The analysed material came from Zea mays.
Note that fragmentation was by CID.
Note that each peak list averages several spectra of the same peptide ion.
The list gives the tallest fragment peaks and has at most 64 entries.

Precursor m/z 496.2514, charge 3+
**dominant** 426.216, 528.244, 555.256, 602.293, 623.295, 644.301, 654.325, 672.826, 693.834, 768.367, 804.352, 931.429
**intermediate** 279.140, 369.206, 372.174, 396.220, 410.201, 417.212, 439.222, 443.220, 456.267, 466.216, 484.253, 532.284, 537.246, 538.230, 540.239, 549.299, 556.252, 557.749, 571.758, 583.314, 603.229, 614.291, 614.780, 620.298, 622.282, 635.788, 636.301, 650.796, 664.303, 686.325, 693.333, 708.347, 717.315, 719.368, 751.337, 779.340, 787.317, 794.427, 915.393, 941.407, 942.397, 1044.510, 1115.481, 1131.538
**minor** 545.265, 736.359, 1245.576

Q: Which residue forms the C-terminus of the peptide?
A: Arginine (R)

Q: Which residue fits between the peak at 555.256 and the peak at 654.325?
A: The separation is 99.069, consistent with valine (V) at residue mass 99.068.

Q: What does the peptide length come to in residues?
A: The peptide has 14 residues.

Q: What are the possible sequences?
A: AAVNSLYNVEGGHR
Chance of being right: 99%

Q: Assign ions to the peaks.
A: 426.22 y4, 443.22 b5, 466.22 y8++, 537.25 y5-H2O, 538.23 y5-NH3, 555.26 y5, 556.25 y5 iso1, 614.29 y11-H2O++, 614.78 y11-NH3++, 623.30 y11++, 654.33 y6, 672.83 y12++, 708.35 y13++, 719.37 b7, 751.34 y7-NH3, 768.37 y7, 931.43 y8, 1044.51 y9, 1131.54 y10, 1245.58 y11

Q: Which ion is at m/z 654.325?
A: Ion: y6. m/z: 654.325. Corresponds to the last 6 residues (VEGGHR), charge 1+.